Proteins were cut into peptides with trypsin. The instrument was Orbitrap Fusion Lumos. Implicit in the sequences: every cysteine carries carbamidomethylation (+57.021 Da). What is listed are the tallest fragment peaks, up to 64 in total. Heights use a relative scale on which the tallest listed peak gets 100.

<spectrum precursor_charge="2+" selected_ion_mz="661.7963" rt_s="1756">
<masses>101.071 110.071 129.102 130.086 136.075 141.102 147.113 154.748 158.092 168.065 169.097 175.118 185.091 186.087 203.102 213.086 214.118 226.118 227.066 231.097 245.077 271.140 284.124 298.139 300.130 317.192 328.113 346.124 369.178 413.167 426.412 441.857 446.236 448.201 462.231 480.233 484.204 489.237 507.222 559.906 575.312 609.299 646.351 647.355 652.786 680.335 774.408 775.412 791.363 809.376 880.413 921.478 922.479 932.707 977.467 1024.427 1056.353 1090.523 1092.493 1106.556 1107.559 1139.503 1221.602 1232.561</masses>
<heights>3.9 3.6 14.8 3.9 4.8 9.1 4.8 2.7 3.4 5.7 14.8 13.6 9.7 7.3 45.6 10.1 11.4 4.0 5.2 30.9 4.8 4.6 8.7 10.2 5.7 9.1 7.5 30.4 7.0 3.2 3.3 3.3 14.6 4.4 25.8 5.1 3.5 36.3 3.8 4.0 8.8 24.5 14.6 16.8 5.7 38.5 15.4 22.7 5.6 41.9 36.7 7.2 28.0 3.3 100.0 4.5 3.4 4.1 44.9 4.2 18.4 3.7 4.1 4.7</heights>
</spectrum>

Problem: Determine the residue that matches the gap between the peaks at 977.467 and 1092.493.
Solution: Delta = 115.026; match: aspartate (D) (residue mass 115.027).

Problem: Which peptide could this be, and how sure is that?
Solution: TEDPAEAYEAAR
Conf.: confident
Other possibilities: none in contention

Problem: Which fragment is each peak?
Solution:
175.12: y1
317.19: y3
446.24: y4
609.30: y5
680.34: y6
809.38: y7
880.41: y8
977.47: y9
489.24: y9(2+)
1092.49: y10
231.10: b2
346.12: b3
158.09: y1-NH3
791.36: y7-H2O
480.23: y9-H2O(2+)
213.09: b2-H2O
328.11: b3-H2O
203.10: a2
652.79: parent-H2O(2+)
141.10: PA-CO internal
169.10: PA internal
227.07: ED-H2O internal
245.08: ED internal
284.12: DPA internal
298.14: PAE internal
369.18: PAEA internal
413.17: EDPA internal
136.08: Y immonium

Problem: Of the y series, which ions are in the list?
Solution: y1, y3, y4, y5, y6, y7, y8, y9 and y10.

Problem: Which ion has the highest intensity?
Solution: m/z 977.467 is assigned as y9, that is, the last 9 residues (PAEAYEAAR), charge 1+.

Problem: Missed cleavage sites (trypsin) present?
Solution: No missed cleavages.